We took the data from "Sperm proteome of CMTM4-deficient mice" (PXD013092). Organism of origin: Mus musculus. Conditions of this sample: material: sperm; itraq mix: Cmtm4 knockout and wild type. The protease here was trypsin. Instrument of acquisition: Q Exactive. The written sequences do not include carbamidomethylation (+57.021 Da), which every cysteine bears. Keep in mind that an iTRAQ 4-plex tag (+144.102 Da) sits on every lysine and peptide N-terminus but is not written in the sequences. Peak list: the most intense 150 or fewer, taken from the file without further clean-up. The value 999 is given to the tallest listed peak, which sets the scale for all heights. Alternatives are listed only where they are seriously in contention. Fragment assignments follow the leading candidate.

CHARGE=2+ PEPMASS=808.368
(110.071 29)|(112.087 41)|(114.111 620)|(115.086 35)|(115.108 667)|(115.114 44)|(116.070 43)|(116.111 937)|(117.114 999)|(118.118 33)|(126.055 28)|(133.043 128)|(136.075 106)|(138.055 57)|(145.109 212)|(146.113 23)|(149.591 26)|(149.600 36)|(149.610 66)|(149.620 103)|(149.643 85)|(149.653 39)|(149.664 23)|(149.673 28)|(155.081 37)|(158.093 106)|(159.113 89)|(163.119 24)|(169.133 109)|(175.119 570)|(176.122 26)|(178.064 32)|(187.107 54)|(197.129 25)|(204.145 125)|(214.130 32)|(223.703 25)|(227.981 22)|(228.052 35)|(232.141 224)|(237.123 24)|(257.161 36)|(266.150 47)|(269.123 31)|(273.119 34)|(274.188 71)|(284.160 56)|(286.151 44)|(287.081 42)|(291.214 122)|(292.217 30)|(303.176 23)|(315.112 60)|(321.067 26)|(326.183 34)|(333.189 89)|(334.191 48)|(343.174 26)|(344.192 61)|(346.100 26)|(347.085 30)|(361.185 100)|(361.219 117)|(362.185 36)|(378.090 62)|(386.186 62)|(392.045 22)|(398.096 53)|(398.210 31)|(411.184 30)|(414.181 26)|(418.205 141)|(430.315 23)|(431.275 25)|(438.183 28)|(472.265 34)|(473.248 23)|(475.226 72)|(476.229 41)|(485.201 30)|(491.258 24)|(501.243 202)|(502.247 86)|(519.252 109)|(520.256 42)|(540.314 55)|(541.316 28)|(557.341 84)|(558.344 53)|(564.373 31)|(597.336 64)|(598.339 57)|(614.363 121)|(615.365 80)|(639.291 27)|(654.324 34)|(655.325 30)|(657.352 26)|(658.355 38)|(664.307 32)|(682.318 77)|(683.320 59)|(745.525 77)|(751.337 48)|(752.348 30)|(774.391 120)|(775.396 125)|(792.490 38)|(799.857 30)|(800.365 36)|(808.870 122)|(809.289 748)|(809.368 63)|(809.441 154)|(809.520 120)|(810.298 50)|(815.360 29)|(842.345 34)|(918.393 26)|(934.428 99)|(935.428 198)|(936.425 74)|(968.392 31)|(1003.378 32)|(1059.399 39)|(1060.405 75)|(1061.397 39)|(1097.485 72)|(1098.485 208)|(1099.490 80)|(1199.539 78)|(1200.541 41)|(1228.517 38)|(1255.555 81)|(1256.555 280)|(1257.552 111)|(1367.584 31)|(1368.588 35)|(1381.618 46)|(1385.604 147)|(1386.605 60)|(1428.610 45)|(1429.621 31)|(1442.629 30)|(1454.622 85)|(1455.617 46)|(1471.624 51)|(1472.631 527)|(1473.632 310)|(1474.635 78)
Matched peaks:
y1: 175.12
y2: 274.19
y3: 361.22
y5: 557.34
y6: 614.36
y7: 774.39
y8: 934.43
y9: 1097.49
y11: 1255.56
b1: 232.14
b2: 361.19
b3: 418.21
b4: 519.25
b5: 682.32
b6: 842.35
b8: 1059.40
y1-NH3: 158.09
y2-NH3: 257.16
y3-NH3: 344.19
y5-NH3: 540.31
y6-NH3: 597.34
y12-NH3: 1367.58
b2-H2O: 343.17
b4-H2O: 501.24
b5-H2O: 664.31
a1: 204.15
a2: 333.19
a4: 491.26
a5: 654.32
prec-NH3^2: 799.86
internal PVS-H2O: 266.15
internal PVS: 284.16
internal CGP: 315.11
internal CCG: 378.09
internal CGPV: 414.18
imm. R-NH3: 112.09
imm. C(cam): 133.04
imm. Y: 136.08
cleaved tag: 145.11
reporter: 114.11
reporter: 115.11
reporter: 115.11
reporter: 116.11
reporter: 117.11
reporter isotope: 118.12
cleaved tag isotope: 146.11
y1 isotope: 176.12
b2 isotope: 362.19
b4-H2O isotope: 502.25
b4 isotope: 520.26
y5-NH3 isotope: 541.32
y5 isotope: 558.34
y6 isotope: 615.37
b5 isotope: 683.32
prec-NH3^2 isotope: 800.37
y12-NH3 isotope: 1368.59
Sequence: SEGTYCCGPVSVR
Assignment confidence: confident
Lower-ranked matches: -
Chemical formula: C63[13C]3H106N19[15N]O23S2
Monoisotopic mass: 1614.7252 Da
Matched intensity: 53%
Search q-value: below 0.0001
Measured neutral mass: 1614.721 Da
Order taken from the database: P9-V10